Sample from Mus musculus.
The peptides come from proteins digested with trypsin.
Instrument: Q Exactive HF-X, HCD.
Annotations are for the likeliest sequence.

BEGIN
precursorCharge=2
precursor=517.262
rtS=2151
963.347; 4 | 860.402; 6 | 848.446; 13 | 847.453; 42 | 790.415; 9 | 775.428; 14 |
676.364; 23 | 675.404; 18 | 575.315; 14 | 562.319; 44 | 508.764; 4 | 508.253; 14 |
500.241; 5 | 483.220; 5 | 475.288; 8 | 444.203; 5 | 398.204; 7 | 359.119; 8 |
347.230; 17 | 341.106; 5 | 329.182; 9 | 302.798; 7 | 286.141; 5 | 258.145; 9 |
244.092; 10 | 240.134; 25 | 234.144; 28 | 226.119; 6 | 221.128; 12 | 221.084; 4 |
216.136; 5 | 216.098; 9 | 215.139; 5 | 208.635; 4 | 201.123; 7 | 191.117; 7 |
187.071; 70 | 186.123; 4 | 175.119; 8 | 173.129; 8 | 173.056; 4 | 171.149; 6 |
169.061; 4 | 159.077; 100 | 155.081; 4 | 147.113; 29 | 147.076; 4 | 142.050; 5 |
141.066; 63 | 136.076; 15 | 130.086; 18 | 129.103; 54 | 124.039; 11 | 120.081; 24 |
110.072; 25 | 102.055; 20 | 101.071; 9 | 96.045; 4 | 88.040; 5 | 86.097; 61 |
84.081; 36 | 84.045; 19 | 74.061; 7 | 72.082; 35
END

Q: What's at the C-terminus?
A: K, that is, lysine.

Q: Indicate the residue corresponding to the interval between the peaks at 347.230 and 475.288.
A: The residue matching the gap of 128.058 is glutamine (Q), residue mass 128.059.

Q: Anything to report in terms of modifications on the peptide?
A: Nope.

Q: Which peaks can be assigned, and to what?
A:
84.045	imm E-H2O
84.081	imm K-NH3
86.097	imm L/I
88.040	imm D
101.071	imm Q
102.055	imm E
129.103	y1-H2O
130.086	y1-NH3
147.113	y1
159.077	a2
169.061	b2-H2O
173.056	internal-GD
173.129	internal-LS-CO
187.071	b2
201.123	internal-LS
216.098	a3
216.136	y2-H2O
234.144	y2
244.092	b3
286.141	internal-GDL
329.182	internal-LSQ
341.106	b4-H2O
347.230	y3
359.119	b4
475.288	y4
508.253	precursor-H2O^2
562.319	y5
675.404	y6
847.453	y8

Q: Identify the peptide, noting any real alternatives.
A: GEGDLSQLSK [99%]

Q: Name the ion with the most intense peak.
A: m/z 159.077 is a2: the first 2 residues (GE), charge 1+, minus CO.